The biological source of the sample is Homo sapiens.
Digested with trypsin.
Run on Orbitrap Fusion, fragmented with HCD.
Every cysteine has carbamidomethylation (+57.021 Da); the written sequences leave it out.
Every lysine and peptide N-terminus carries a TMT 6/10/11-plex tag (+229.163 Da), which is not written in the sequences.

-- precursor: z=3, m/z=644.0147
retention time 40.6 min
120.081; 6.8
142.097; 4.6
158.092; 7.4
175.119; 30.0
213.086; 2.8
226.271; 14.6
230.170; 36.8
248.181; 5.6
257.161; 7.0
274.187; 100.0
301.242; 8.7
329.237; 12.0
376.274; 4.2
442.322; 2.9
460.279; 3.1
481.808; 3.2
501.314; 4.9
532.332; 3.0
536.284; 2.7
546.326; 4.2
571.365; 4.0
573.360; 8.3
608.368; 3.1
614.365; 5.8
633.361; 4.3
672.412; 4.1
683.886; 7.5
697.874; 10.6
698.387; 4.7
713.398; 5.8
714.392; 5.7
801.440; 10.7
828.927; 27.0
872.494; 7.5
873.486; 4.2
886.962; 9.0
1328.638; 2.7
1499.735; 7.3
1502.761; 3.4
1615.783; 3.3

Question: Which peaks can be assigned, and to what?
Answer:
* 175.12 = y1 +R
* 274.19 = y2 +V
* 536.28 = y4 +FD
* 329.24 = b1 +V
* 481.81 = b4(2+) +FKE
* 546.33 = b5(2+) +E
* 633.36 = b7(2+) +SS
* 697.87 = b8(2+) +E
* 828.93 = b10(2+) +FD
* 158.09 = y1-17
* 257.16 = y2-17
* 301.24 = a1
* 120.08 = imm F
* 230.17 = whole tag

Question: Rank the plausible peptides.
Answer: VFKEESSEFDVR, probability 0.99

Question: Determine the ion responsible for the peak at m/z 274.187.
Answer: mz=274.187; ion=y2; description=the last 2 residues (VR), charge 1+

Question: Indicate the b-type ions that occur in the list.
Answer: b1, b4, b5, b7, b8 and b10.

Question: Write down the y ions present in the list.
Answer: y1, y2 and y4.